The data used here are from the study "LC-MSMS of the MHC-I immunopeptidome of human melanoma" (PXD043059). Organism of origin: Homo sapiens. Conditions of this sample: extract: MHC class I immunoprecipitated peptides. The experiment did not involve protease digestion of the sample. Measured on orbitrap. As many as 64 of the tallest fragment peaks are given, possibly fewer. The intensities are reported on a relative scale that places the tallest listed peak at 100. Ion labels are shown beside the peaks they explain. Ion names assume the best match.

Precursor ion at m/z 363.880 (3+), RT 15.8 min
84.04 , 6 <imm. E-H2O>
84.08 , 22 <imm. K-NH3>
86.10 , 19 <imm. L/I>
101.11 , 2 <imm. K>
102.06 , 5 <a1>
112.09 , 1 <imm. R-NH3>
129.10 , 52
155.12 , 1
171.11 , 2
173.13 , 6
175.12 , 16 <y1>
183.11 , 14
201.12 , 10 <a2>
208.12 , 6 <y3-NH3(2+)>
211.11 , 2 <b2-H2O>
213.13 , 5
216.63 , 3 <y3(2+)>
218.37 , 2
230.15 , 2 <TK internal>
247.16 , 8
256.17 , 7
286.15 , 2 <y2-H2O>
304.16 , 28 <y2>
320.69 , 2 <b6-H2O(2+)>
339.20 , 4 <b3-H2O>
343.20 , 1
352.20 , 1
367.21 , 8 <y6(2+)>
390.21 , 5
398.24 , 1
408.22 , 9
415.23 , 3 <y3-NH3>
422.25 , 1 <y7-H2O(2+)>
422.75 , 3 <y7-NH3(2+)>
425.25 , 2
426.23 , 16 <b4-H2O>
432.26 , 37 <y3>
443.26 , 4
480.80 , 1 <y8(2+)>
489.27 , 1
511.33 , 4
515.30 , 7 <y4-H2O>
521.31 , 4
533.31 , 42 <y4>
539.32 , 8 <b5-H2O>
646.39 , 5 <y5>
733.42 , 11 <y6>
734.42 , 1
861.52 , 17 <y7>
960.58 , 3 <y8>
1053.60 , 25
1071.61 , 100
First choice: EVKSITKER (confidence 0.99)
Modified residues: none
Monoisotopic mass: 1088.6190 Da
Protein: Centromere-associated protein E (CENPE, Q02224)